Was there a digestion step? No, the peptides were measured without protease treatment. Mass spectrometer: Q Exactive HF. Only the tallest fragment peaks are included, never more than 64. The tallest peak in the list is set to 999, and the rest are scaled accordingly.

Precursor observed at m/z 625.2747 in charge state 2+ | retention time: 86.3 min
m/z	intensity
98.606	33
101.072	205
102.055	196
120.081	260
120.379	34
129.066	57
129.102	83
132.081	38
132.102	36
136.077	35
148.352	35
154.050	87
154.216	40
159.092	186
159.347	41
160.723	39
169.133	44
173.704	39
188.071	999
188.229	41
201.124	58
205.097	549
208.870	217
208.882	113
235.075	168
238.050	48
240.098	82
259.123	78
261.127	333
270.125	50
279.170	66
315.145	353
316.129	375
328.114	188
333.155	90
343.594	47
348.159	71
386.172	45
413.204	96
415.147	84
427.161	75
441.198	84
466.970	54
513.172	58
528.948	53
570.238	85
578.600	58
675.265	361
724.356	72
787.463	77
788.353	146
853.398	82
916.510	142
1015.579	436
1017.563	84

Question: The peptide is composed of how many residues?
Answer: It contains 10 residues.

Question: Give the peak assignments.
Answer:
- 205.097: y1 +W
- 333.155: y2 +Q
- 261.127: b2 +M[+15.9949]L
- 348.159: b3 +S
- 675.265: b6 +PDD
- 788.353: b7 +I
- 315.145: y2-18
- 316.129: y2-17
- 724.356: b7-64
- 853.398: b8-64
- 328.114: internal-PDD
- 413.204: internal-LSPD
- 415.147: internal-SPDD
- 441.198: internal-PDDI
- 570.238: internal-PDDIE
- 101.072: immonium Q
- 102.055: immonium E
- 159.092: immonium W

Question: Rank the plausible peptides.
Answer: M[+15.9949]LSPDDIEQW
Conf.: confident, 99%

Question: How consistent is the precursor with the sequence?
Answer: Expected m/z 625.2739; deviation +1.3 ppm.

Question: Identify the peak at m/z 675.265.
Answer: The identity of the m/z 675.265 peak is b6: the first 6 residues (MLSPDD), charge 1+.